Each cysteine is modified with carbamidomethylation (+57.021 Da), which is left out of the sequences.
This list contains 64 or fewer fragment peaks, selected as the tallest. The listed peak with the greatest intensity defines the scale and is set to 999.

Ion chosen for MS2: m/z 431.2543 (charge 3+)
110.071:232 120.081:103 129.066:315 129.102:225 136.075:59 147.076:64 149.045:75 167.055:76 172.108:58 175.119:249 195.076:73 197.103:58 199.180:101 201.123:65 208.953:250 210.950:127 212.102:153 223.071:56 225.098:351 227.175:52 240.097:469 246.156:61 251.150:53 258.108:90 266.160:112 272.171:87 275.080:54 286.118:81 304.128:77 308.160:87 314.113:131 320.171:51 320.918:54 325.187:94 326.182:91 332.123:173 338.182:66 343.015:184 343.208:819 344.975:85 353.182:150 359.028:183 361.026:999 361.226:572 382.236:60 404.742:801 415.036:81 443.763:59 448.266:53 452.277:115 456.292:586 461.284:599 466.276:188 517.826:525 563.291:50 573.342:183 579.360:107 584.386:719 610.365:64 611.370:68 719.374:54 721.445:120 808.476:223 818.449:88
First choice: EQLLSHKLPAR - 99%
Monoisotopic mass: 1290.7408 Da
Precursor mass error: +0.2 ppm
Intensity explained: 63%
From protein: E3 ubiquitin-protein ligase listerin (LTN1, O94822)
Measured neutral mass: 1290.741 Da
Stretches of unproven order: E1-Q2
Ions assigned: 110.071 imm(H) | 172.108 y3^2 | 175.119 y1 | 197.103 internal-SH-CO | 199.180 internal-LL-CO | 201.123 internal-LS | 225.098 internal-SH | 227.175 internal-LL | 240.097 b2-H2O | 246.156 y2 | 258.108 b2 | 266.160 internal-HK | 320.171 internal-LSH-H2O | 326.182 y3-NH3 | 338.182 internal-LSH | 343.208 y3 | 353.182 b3-H2O | 361.226 y6^2 | 404.742 y7^2 | 452.277 y8-H2O^2 | 456.292 y4 | 461.284 y8^2 | 466.276 b8-H2O^2 | 517.826 y9^2 | 573.342 y10-NH3^2 | 584.386 y5 | 721.445 y6 | 808.476 y7 | 818.449 b7-H2O

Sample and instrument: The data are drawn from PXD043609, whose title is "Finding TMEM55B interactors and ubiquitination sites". The biological source of the sample is Homo sapiens. Conditions of this sample: strain: U2OS; material: cells; genotype: overexpression of TMEM55B-GFP; extract: GFP immunoprecipitation, gel bands. The protein sample was treated with trypsin for digestion. Setup: Orbitrap Fusion Lumos, HCD.